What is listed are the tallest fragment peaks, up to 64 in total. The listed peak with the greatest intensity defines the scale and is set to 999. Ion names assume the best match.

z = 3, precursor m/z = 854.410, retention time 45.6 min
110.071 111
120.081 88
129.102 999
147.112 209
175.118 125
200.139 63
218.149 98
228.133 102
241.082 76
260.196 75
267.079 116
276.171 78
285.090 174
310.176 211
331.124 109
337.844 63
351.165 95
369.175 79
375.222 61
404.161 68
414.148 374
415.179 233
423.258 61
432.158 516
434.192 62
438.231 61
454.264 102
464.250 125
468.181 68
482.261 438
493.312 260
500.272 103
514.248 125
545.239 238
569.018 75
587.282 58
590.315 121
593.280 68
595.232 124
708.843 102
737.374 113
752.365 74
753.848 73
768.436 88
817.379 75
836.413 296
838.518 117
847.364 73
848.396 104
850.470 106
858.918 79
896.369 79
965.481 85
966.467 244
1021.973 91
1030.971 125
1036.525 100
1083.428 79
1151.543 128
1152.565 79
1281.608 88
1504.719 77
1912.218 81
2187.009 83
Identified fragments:
ion	m/z
y1 +K	147.112
y2 +A	218.149
y4 +FK	493.312
y6 +ED	737.374
y7 +I	850.470
y8 +D	965.481
y9 +A	1036.525
y10 +D	1151.543
y12^2 +HQ	708.843
y13^2 +S	752.365
y16^2 +WLE	966.467
y17^2 +E	1030.971
b4	500.272
b10	1281.608
y1-H2O	129.102
y2-H2O	200.139
y17-H2O^2	1021.973
b2-H2O	241.082
b3-H2O	369.175
b4-H2O	482.261
b12-H2O^2	753.848
b14-NH3^2	847.364
precursor-NH3^3	848.396
internal DADI	415.179
internal SHQD	468.181
imm(H)	110.071
imm(F)	120.081
Hits:
1. EEKIEWLESHQDADIEDFKAK via the M+1 peak	90%
Mods: none; Molecular formula: C113H170N28O40; Monoisotopic mass: 2559.2129 Da; Explained intensity: 49%; Bonds covered: 13 of 20; Species: Homo sapiens; Measured neutral mass: 2560.208 Da (M+1 peak)

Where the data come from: Sample species: Homo sapiens. Fragmented by HCD.